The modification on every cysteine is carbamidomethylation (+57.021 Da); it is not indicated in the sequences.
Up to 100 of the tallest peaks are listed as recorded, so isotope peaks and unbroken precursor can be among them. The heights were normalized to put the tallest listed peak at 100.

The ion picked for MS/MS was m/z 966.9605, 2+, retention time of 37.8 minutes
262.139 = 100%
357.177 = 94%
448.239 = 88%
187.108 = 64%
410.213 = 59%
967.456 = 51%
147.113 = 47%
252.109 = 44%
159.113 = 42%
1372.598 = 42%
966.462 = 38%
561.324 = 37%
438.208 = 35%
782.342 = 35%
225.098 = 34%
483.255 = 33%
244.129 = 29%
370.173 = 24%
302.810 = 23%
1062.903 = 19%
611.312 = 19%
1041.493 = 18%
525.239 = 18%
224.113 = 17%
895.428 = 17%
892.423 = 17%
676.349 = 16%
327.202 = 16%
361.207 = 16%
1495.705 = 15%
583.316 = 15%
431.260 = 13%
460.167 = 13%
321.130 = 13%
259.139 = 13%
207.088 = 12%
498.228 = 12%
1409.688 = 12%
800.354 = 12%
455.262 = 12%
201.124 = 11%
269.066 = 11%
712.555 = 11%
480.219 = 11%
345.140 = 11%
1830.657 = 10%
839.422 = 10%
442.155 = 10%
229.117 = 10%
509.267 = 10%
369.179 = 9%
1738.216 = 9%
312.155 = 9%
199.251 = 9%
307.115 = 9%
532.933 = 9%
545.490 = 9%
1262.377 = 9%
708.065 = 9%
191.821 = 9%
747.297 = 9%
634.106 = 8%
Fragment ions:
* 262.139 = y2
* 448.239 = y4
* 187.108 = b2
* 410.213 = a4
* 147.113 = y1
* 252.109 = internal NH
* 159.113 = a2
* 1372.598 = b13
* 561.324 = y5
* 438.208 = b4
* 782.342 = b8-18
* 225.098 = internal HS
* 244.129 = y2-18
* 1041.493 = b10
* 525.239 = b5
* 224.113 = internal NH-28
* 895.428 = b9-18
* 892.423 = y8
* 676.349 = y6
* 361.207 = y3
* 1495.705 = y14
* 460.167 = internal QTDD
* 207.088 = internal HS-18
* 800.354 = b8
* 201.124 = internal IS
* 345.140 = internal QTD
* 229.117 = internal DI
Assignment: SVNHSSSTLQTDDISVDK - 99%
Modifications: none
Mass error: -0.4 ppm
Intensity explained: 59%
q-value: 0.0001
From protein: Actin cytoskeleton-regulatory complex protein PAN1 (PAN1, P32521)
Residues the ladder does not order: S1-V2, N3-H4, S6-T8, L9-Q10, T11-D12

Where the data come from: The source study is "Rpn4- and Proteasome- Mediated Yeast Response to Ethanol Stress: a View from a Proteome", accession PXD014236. The sample was taken from Saccharomyces cerevisiae. Sample conditions: medium: YPD. Proteolysis: trypsin. The measurements were made on Q Exactive HF.